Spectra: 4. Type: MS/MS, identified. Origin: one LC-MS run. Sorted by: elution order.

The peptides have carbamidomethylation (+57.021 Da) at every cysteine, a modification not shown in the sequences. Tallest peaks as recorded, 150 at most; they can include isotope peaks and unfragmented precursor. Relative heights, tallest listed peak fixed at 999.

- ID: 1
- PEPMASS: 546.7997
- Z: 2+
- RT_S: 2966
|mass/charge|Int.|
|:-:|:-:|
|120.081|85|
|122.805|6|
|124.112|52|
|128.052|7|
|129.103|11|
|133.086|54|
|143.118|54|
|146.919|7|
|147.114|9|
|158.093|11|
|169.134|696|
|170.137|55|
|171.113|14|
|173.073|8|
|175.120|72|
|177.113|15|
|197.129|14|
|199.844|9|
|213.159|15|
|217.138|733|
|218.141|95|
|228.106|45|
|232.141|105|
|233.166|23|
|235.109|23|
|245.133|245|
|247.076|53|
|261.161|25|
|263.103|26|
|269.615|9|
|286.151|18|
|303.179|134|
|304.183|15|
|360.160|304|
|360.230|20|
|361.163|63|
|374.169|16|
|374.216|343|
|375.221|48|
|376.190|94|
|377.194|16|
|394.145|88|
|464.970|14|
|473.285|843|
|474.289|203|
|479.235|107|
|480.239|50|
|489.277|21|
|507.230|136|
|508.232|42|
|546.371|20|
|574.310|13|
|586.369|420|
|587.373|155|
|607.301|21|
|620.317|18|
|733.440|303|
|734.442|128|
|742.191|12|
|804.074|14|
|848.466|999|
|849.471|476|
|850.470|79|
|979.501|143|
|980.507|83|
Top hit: IMDFIVAAGR (very strong, 99%)
Monoisotopic mass: 1091.5798 Da | Source protein: Ral GTPase-activating protein subunit alpha-1 (RALGAPA1, Q6GYQ0) | Observed mass: 1091.585 Da
Fragment assignments: 175.120 y1, 232.141 y2, 303.179 y3, 374.216 y4, 473.285 y5, 586.369 y6, 733.440 y7, 848.466 y8, 979.501 y9, 245.133 b2, 360.160 b3, 507.230 b4, 620.317 b5, 158.093 y1-NH3, 286.151 y3-NH3, 217.138 a2, 479.235 a4, 143.118 int(VA-CO), 171.113 int(VA), 213.159 int(IV), 233.166 int(FI-CO), 235.109 int(DF-CO), 247.076 int(MD), 261.161 int(FI), 263.103 int(DF), 360.230 int(FIV), 376.190 int(DFI), 394.145 int(MDF), 120.081 immonium F, 218.141 a2 iso1, 304.183 y3 iso1, 361.163 b3 iso1, 375.221 y4 iso1, 377.194 int(DFI) iso1, 474.289 y5 iso1, 480.239 a4 iso1, 508.232 b4 iso1, 587.373 y6 iso1, 734.442 y7 iso1, 849.471 y8 iso1, 850.470 y8 iso2, 980.507 y9 iso1

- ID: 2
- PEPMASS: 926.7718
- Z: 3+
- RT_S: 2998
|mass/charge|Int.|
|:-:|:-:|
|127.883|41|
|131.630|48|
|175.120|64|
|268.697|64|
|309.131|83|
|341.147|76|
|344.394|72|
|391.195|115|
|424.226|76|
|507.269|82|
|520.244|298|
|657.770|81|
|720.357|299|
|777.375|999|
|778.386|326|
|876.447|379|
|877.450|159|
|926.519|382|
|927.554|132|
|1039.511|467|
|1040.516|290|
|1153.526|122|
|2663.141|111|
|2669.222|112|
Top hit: GNHVVGSEMIETQEDIYVGSIETDR (strong, 90%)
Monoisotopic mass: 2777.2814 Da | Source protein: NF-kappa-B inhibitor-interacting Ras-like protein 2 (NKIRAS2, Q9NYR9) | Observed mass: 2777.294 Da
Fragment assignments: 175.120 y1, 391.195 y3, 520.244 y4, 720.357 y6, 777.375 y7, 876.447 y8, 1039.511 y9, 309.131 b3, 507.269 b5, 1153.526 b11, 778.386 y7 iso1, 877.450 y8 iso1, 1040.516 y9 iso1

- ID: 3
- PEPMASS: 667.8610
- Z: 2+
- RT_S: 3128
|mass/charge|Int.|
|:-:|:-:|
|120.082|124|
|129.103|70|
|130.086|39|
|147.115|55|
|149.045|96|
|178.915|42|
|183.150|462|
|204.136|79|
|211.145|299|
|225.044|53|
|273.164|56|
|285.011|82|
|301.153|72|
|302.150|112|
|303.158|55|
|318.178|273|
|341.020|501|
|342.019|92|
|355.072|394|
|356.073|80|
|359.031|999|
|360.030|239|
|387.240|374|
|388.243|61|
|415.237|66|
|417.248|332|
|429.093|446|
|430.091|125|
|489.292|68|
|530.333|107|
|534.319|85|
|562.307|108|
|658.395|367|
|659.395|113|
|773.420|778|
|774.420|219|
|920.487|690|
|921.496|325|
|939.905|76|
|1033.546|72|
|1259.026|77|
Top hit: FGPLFDGAIVNGK (very strong, 99%)
Monoisotopic mass: 1333.7030 Da | Source protein: Ral GTPase-activating protein subunit alpha-1 (RALGAPA1, Q6GYQ0) | Observed mass: 1333.707 Da
Fragment assignments: 147.115 y1, 204.136 y2, 318.178 y3, 417.248 y4, 530.333 y5, 658.395 y7, 773.420 y8, 920.487 y9, 302.150 b3, 415.237 b4, 562.307 b5, 129.103 y1-H2O, 130.086 y1-NH3, 301.153 y3-NH3, 387.240 a4, 183.150 int(PL-CO), 211.145 int(PL), 120.082 immonium F, 388.243 a4 iso1, 659.395 y7 iso1, 774.420 y8 iso1, 921.496 y9 iso1

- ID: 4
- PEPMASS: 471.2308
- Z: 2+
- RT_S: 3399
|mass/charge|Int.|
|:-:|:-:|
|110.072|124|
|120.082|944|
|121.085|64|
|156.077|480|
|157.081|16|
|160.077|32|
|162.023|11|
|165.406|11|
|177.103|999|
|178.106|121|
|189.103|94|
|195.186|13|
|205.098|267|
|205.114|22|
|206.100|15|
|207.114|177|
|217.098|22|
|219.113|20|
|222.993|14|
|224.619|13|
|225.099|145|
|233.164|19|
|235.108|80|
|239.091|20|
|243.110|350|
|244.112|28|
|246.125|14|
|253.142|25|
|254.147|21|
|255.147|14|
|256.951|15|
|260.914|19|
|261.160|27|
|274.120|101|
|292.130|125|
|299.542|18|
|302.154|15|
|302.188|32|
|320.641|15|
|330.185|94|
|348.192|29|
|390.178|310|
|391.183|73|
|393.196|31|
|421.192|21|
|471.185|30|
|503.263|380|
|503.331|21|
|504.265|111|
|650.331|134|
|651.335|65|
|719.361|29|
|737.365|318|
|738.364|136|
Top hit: GFSFLFSH (very strong, 99%)
Monoisotopic mass: 940.4443 Da | Source protein: Ral GTPase-activating protein subunit alpha-1 (RALGAPA1, Q6GYQ0) | Observed mass: 940.447 Da
Fragment assignments: 156.077 y1, 243.110 y2, 390.178 y3, 503.263 y4, 650.331 y5, 737.365 y6, 205.098 b2, 292.130 b3, 225.099 y2-H2O, 719.361 y6-H2O, 274.120 b3-H2O, 421.192 b4-H2O, 177.103 a2, 207.114 int(FS-CO), 217.098 int(FS-H2O), 233.164 int(FL-CO), 235.108 int(FS), 261.160 int(FL), 330.185 int(SFL-H2O), 348.192 int(SFL), 110.072 immonium H, 120.082 immonium F, 121.085 immonium F iso1, 157.081 y1 iso1, 178.106 a2 iso1, 206.100 b2 iso1, 244.112 y2 iso1, 391.183 y3 iso1, 504.265 y4 iso1, 651.335 y5 iso1, 738.364 y6 iso1

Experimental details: Sample origin: Homo sapiens. Fragmented using HCD.